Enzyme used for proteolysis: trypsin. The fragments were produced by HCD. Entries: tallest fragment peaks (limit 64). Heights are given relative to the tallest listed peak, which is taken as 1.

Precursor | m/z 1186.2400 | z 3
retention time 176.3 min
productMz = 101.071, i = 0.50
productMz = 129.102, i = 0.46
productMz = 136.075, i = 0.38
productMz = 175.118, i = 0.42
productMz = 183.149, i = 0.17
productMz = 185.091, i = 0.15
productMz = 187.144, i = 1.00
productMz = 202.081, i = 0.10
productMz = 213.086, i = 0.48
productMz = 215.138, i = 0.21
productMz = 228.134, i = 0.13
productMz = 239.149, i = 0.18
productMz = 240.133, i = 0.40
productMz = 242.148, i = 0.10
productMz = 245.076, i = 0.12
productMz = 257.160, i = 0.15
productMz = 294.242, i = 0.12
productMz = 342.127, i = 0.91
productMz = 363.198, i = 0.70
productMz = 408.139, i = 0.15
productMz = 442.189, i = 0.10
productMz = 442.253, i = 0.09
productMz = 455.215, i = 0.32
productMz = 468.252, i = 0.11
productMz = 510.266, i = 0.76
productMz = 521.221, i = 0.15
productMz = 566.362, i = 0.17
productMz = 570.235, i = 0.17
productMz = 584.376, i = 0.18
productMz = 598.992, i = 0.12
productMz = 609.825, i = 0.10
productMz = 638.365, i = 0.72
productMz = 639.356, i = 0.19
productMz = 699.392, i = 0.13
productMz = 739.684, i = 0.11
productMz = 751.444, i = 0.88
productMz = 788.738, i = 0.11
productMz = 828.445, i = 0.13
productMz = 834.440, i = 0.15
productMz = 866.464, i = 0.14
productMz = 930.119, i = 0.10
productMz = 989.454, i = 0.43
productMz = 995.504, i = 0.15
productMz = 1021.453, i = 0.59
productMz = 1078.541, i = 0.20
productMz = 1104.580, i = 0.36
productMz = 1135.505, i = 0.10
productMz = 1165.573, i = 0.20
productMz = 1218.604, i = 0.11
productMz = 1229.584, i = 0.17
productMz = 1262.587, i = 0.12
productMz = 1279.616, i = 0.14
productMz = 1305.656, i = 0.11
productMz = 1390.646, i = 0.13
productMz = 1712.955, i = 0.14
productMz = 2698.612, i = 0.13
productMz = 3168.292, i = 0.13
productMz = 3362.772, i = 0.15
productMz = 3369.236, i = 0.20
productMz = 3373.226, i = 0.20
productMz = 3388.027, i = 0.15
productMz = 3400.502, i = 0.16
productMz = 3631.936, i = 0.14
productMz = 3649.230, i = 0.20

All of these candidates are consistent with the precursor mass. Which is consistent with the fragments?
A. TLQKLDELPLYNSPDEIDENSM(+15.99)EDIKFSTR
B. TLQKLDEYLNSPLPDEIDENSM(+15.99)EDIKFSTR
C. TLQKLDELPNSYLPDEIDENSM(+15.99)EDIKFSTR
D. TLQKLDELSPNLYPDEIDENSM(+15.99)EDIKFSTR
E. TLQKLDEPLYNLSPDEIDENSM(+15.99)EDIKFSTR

(B)
Matched b and y ions stand at 13 for A, 16 for B, 13 for C, 13 for D and 13 for E.

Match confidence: 0.99
Annotation: 187.144 (a2), 342.127 (PDE internal), 751.444 (y6), 510.266 (y4), 638.365 (y5), 363.198 (y3), 1021.453 (y17^2), 101.071 (Imm-Q), 213.086 (PD internal), 989.454 (y17-CH4SO^2), 175.118 (y1), 136.075 (Imm-Y), 1104.580 (b9), 455.215 (LPDE internal), 215.138 (b2), 584.376 (b5), 566.362 (b5-H2O), 1229.584 (y10), 185.091 (SP internal), 408.139 (DEY internal), 995.504 (y8), 257.160 (QK internal), 521.221 (LDEY internal), 866.464 (y7), 228.134 (LN internal), 699.392 (b6), 828.445 (b7), 245.076 (DE internal), 1305.656 (b11), 609.825 (b10^2), 242.148 (LQ internal), 202.081 (NS internal)